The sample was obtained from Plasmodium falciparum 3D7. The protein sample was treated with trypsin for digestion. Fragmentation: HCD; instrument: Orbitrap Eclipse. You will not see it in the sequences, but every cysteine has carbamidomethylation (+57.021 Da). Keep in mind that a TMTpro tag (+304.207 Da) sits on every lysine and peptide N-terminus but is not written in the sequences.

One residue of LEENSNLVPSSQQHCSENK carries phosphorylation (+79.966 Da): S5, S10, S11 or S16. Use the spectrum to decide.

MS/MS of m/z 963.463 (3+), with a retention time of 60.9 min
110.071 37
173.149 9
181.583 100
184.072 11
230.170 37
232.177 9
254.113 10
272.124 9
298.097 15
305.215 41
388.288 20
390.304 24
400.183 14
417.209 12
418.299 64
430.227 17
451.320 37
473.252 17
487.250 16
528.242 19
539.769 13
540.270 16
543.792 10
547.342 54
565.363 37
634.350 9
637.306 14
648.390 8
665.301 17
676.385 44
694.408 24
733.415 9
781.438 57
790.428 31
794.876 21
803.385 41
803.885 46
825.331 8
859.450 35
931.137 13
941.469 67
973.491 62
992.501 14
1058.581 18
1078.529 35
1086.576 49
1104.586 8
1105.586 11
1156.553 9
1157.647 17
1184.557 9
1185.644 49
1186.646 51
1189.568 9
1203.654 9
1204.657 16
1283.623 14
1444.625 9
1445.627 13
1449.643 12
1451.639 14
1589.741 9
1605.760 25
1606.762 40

The site is S5, that is, LEENS(ph)NLVPSSQQHCSENK. The ion evidence from y11++ at 803.385, b8 at 1283.623 and y11 at 1605.760 matches a modified S5 and not a modification on S10. On the basis of y11++ at 803.385, b8 at 1283.623 and y11 at 1605.760, the site that fits is S5, not S11. Supporting ion data: y4 at 781.438, y11++ at 803.385 and y5 at 941.469. Fit: S5, not S16.

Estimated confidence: 99%
Fragment assignments:
110.07	immonium H
254.11	int(PSS-H2O)
272.12	int(PSS)
298.10	int(HC)
305.22	intact tag
390.30	a1
400.18	int(PSSQ)
418.30	b1
451.32	y1
528.24	int(PSSQQ)
539.77	y6++
540.27	y6++ isotope
547.34	b2
565.36	y2
648.39	a3
665.30	int(PSSQQH)
676.39	b3
694.41	y3
781.44	y4
790.43	b4
794.88	y11-NH3++
803.39	y11++
803.89	y11++ isotope
859.45	b5-H3PO4
941.47	y5
973.49	b6-H3PO4
1078.53	y6
1086.58	b7-H3PO4
1156.55	a7
1184.56	b7
1185.64	b8-H3PO4
1186.65	b8-H3PO4 isotope
1189.57	y7-NH3
1283.62	b8
1605.76	y11
1606.76	y11 isotope